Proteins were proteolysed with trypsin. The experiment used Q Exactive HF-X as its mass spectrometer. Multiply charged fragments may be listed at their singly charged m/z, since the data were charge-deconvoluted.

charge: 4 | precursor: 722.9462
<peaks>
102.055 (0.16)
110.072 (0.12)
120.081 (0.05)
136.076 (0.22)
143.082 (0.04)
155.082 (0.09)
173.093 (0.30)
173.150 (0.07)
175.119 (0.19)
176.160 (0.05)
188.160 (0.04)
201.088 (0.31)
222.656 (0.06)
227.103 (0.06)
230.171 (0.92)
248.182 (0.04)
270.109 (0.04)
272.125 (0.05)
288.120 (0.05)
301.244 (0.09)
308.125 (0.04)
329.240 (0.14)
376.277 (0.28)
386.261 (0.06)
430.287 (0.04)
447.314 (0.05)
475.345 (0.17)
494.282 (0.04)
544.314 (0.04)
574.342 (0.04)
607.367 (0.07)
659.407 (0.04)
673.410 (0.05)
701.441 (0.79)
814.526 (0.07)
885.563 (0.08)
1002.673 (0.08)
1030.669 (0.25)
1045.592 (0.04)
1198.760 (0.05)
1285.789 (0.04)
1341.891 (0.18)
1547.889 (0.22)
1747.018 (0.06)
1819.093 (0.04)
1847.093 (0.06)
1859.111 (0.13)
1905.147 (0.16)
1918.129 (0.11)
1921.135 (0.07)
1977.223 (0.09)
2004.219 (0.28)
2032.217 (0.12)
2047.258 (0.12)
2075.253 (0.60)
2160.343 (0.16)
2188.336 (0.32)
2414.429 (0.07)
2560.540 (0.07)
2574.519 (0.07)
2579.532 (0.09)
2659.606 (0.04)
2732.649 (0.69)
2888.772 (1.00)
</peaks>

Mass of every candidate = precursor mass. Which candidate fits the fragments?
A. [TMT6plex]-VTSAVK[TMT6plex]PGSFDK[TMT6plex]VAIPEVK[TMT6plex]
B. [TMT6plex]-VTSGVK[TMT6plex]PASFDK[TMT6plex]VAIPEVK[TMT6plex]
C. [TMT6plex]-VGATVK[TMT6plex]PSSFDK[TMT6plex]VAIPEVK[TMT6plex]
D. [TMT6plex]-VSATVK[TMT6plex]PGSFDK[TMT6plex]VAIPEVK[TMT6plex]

Answer: B
The b and y ions that match come to 17 for A, 21 for B, 17 for C and 16 for D.

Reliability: 0.99
Ion assignments: y1 (376.277); y2 (475.345); y4 (701.441); y5 (814.526); y6 (885.563); y8 (1341.891); y13 (1859.111); y18 (2560.540); b1 (329.240); b2 (430.287); b4 (574.342); b5 (673.410); b6 (1030.669); b8 (1198.760); b9 (1285.789); b11 (1547.889); b12 (1905.147); b13 (2004.219); b14 (2075.253); b15 (2188.336); b17 (2414.429); a1 (301.244); a6 (1002.673); a14 (2047.258); a15 (2160.343); parent (2888.772); int PE (227.103); imm(E) (102.055); imm(F) (120.081); intact tag (230.171)